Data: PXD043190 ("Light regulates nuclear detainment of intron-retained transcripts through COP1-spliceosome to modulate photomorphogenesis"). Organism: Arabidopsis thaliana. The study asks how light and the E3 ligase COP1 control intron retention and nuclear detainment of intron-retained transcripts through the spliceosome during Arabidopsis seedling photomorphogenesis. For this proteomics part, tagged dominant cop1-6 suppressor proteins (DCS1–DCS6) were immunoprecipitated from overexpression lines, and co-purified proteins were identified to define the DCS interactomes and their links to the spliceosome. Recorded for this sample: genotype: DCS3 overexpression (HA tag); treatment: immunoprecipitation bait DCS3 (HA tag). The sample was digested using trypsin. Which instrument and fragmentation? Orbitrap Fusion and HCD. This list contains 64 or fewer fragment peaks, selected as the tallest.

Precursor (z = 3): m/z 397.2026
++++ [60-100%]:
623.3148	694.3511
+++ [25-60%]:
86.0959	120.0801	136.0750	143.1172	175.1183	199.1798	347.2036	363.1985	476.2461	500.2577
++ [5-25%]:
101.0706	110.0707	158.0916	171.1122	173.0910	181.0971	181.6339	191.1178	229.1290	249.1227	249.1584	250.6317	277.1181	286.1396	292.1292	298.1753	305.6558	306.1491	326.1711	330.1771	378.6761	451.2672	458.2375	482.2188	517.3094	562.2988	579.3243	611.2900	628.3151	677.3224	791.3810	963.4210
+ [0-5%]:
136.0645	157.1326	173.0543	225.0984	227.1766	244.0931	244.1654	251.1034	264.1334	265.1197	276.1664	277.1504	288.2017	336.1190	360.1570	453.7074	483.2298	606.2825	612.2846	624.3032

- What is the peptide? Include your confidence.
  - LLGDYQHSTR	0.99

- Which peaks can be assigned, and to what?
  m/z 136.0750: Imm-Y
m/z 86.0959: Imm-L/I
m/z 500.2577: y4
m/z 175.1183: y1
m/z 363.1985: y3
m/z 199.1798: a2
m/z 628.3151: y5
m/z 482.2188: y8²⁺
m/z 250.6317: y4²⁺
m/z 306.1491: y5-NH3²⁺
m/z 791.3810: y6
m/z 158.0916: y1-NH3
m/z 611.2900: y5-NH3
m/z 110.0707: Imm-H
m/z 963.4210: y8
m/z 286.1396: int. LGD
m/z 101.0706: Imm-Q
m/z 305.6558: y5-H2O²⁺
m/z 227.1766: b2
m/z 483.2298: y4-NH3
m/z 336.1190: int. GDY
m/z 453.7074: y7²⁺
m/z 276.1664: y2

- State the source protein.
  Polyadenylate-binding protein-interacting protein 11 (CID11, Q9LPI5), residues 302 to 311; the same sequence is also encoded elsewhere (other genes: 3).

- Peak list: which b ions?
  b2.

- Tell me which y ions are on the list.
  y1, y2, y3, y4, y5, y6, y7 and y8.